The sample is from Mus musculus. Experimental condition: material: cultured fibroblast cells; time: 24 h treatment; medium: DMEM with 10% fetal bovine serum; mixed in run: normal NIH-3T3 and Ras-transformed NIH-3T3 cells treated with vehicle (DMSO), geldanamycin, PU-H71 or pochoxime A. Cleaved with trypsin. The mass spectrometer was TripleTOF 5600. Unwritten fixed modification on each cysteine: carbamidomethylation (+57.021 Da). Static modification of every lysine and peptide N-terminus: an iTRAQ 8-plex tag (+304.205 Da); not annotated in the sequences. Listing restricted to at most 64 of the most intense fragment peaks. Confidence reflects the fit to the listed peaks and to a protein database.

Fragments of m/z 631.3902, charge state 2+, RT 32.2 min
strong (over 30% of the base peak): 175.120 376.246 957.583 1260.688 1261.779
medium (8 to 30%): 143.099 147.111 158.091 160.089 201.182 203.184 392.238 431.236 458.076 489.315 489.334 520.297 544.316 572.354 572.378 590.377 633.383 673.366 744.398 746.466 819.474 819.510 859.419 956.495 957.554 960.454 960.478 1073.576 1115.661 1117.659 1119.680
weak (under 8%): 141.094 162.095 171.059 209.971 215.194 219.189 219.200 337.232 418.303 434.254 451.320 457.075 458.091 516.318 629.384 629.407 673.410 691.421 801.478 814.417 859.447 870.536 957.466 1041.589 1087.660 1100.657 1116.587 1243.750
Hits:
1. SQLLILDR 0.65
2. SQLLIIDR 0.30
The sequence fits with Ile and with Leu.
Measured neutral mass: 1260.766 Da
Marked peaks (first sequence):
158.09  y1-NH3
175.12  y1
392.24  b1
516.32  y4
520.30  b2
629.41  y5
633.38  b3
746.47  b4
870.54  y7
1087.66  b7
1261.78  precursor